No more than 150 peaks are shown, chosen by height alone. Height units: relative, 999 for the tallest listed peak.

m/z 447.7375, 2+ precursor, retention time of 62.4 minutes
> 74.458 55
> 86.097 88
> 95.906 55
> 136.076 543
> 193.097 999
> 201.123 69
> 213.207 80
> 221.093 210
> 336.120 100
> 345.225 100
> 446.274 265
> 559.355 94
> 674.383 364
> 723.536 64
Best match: GYDLTLGR [90%]
Calculated monoisotopic mass: 893.4607 Da | Precursor mass error: -0.3 ppm | Matched intensity: 81% | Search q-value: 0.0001 | Precursor neutral mass: 893.460 Da | Residues the ladder does not order: G1-Y2, L4-T5, L6-R8
Explained peaks: 345.225 y3+; 559.355 y5+; 674.383 y6+; 221.093 b2+; 336.120 b3+; 193.097 a2+; 86.097 imm(L/I); 136.076 imm(Y)

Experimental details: The specimen is from Microbacterium sp. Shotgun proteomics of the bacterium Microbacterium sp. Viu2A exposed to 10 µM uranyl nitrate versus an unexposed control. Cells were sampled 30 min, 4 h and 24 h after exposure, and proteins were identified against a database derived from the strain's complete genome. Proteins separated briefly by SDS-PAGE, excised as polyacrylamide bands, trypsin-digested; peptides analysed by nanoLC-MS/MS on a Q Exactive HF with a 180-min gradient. Recorded for this sample: strain: Viu2A. The protease here was trypsin. MS instrument: Q Exactive HF.